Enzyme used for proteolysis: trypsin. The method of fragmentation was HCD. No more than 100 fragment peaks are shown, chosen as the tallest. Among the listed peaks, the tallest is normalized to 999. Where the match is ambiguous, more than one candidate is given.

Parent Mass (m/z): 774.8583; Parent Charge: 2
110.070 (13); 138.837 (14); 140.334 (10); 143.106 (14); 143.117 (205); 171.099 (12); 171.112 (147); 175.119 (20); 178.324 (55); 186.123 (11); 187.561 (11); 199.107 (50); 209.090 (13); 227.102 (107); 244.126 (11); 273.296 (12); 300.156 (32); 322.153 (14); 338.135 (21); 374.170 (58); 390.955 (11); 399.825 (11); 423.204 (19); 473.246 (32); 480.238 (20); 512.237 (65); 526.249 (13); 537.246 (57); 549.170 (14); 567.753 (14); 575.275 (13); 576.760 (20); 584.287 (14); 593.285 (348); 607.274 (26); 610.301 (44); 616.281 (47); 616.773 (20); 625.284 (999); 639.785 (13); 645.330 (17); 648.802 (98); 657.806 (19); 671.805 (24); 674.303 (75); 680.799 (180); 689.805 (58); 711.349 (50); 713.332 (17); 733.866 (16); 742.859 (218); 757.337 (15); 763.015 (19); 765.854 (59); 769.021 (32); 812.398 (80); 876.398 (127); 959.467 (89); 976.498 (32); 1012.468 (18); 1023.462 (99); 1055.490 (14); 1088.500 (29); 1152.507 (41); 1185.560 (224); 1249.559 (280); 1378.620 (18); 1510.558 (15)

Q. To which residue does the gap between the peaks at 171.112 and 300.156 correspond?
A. A residue mass of 129.043, that of glutamate (E), matches the observed gap of 129.044.

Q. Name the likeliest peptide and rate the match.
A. GLEPEFTTHNTM[Oxidation]R
Certainty: 99%

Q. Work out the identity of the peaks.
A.
immonium H: 110.07
a2+: 143.12
b2+: 171.11
y1+: 175.12
internal EP-CO: 199.11
internal EP-H2O: 209.09
internal EP: 227.10
b3+: 300.16
y2+: 322.15
internal PEF: 374.17
y3+: 423.20
y4-CH4SO+: 473.25
y8-CH4SO++: 480.24
y8++: 512.24
b5+: 526.25
y4+: 537.25
y9-H2O++: 567.75
y9++: 576.76
y10-CH4SO++: 593.29
y5-CH4SO+: 610.30
y10-H2O++: 616.28
y10-NH3++: 616.77
y10++: 625.28
y11-CH4SO++: 657.81
y5+: 674.30
y11-H2O++: 680.80
y11++: 689.81
y6-CH4SO+: 711.35
precursor-CH4SO++: 742.86
y6-H2O+: 757.34
precursor-H2O++: 765.85
y7-CH4SO+: 812.40
y7+: 876.40
y8-CH4SO+: 959.47
b9+: 1012.47
y8+: 1023.46
y9+: 1152.51
y10-CH4SO+: 1185.56
y10+: 1249.56